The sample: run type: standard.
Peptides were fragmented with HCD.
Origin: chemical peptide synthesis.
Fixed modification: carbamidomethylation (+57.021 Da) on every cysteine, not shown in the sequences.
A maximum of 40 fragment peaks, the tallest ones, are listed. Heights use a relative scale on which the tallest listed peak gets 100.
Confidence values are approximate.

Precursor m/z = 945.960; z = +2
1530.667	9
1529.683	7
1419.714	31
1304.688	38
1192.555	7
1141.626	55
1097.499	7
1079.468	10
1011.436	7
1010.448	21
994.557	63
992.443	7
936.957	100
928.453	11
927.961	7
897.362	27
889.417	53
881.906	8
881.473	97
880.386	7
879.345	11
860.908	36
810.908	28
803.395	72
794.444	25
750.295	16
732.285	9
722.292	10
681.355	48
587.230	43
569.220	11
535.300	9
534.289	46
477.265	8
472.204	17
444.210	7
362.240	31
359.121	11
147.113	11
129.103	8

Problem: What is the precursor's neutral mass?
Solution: That works out to 1889.905 Da: (m/z − 1.00728) × 2.

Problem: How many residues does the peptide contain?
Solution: Residues: 17.

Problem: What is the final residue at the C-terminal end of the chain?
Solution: Lysine, symbol K.

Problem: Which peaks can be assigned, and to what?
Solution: {"147.113": "y1 +K", "362.240": "y3 +SK", "477.265": "y4 +D", "534.289": "y5 +G", "681.355": "y6 +F", "794.444": "y7 +L", "881.473": "y8 +S", "994.557": "y9 +L", "1141.626": "y10 +F", "1304.688": "y11 +Y", "1419.714": "y12 +D", "803.395": "y14++ +GE", "860.908": "y15++ +D", "889.417": "y16++ +G", "472.204": "b5", "587.230": "b6 +D", "750.295": "b7 +Y", "897.362": "b8 +F", "1010.448": "b9 +L", "1529.683": "b14", "129.103": "y1-H2O", "569.220": "b6-H2O", "732.285": "b7-H2O", "879.345": "b8-H2O", "992.443": "b9-H2O", "1079.468": "b10-H2O", "1192.555": "b11-H2O", "444.210": "a5", "936.957": "precursor-H2O++", "359.121": "internal-GDGE"}

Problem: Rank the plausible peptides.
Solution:
1. IGDGEDYFLSLFGDSKK (0.99)

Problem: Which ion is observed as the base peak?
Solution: The ion observed at m/z 936.957 is precursor-H2O++. It represents the whole peptide after loss of water.

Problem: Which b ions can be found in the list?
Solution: b5, b6, b7, b8, b9 and b14.

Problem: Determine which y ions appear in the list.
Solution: y1, y3, y4, y5, y6, y7, y8, y9, y10, y11, y12, y14, y15 and y16.

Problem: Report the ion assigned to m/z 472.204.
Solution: m/z 472.204 represents b5, namely the first 5 residues (IGDGE), charge 1+.